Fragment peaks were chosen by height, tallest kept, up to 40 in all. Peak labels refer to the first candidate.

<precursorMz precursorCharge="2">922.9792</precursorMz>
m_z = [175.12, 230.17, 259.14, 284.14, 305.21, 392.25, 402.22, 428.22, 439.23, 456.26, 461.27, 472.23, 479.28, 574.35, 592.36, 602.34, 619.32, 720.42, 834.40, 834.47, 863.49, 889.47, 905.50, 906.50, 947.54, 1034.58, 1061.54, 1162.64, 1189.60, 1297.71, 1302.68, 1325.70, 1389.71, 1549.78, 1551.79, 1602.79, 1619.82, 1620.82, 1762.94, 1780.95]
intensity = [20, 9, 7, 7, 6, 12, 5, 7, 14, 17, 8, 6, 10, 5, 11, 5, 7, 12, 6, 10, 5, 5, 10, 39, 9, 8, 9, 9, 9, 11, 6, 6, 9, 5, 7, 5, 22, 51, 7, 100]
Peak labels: y1 at 175.12; y4-CH4SO at 456.26; b4 at 720.42; b1 at 392.25; b3 at 592.36; a9 at 1297.71; b5 at 834.47; b2 at 479.28; y12-CH4SO at 1389.71; b6 at 947.54; y9-CH4SO at 1061.54; b8 at 1162.64; y10-CH4SO at 1189.60; b7 at 1034.58; b2-H2O at 461.27; y5-CH4SO at 619.32; y2-NH3 at 259.14; b11-H2O at 1551.79; whole tag at 305.21; b9 at 1325.70; y11-CH4SO at 1302.68; b3-H2O at 574.35
Best candidate: [+304.2071]-SSLQNLSQYPM[+15.9949]TR (prob. 99%)
Mass error: +0.8 ppm
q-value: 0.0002

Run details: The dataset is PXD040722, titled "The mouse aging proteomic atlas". The sample under study is from Mus musculus. Recorded for this sample: strain: C57BL/6J; genotype: wild type; mixed in run: ages 6, 15, 24 and 30 months. The proteins underwent trypsin digestion. Acquired on Orbitrap Fusion Lumos.